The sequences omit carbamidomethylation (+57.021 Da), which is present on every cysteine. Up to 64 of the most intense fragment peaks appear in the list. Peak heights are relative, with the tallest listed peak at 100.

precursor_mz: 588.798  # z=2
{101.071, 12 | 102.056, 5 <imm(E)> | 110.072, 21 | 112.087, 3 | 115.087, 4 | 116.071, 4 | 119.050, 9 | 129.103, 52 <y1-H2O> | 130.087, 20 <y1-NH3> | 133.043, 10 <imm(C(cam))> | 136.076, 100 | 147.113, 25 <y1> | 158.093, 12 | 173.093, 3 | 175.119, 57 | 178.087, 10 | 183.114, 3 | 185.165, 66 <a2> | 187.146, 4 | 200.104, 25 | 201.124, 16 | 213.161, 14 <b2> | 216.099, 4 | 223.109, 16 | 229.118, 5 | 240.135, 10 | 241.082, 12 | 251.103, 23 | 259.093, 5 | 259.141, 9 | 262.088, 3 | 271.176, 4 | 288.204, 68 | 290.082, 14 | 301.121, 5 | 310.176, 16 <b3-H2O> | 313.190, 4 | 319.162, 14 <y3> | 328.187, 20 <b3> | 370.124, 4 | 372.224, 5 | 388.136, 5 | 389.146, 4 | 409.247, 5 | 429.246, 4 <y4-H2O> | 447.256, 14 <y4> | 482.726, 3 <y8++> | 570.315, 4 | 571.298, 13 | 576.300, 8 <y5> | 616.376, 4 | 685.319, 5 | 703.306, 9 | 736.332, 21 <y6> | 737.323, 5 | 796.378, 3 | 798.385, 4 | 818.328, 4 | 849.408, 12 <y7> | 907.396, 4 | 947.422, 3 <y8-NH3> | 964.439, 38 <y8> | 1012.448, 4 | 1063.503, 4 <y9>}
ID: IVDICEKGDK [confident, 99%]
Modified residues: only the fixed ones | Molecular formula: C49H85N13O18S | Cleavages seen: 8 of 9 | From protein: Curved DNA-binding protein (NCU00422, U9W548) | Measured neutral mass: 1175.581 Da

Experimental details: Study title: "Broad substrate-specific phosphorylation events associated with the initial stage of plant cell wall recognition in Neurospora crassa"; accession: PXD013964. Sample species: Neurospora crassa. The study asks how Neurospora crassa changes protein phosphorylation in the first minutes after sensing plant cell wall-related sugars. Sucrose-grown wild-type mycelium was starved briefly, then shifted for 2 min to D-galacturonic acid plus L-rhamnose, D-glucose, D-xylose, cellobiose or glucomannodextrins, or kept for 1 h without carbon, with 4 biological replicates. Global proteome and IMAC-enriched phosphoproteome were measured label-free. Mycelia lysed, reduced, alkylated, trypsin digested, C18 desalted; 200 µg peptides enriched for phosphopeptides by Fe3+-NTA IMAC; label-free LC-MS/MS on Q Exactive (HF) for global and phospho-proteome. The sample: strain: FGSC 2489; genotype: wild type; medium: Vogel's salts, pre-grown on 2% sucrose; treatment: cellobiose; dose: 0.5%; time: 2 minute. The enzyme used for digestion was trypsin.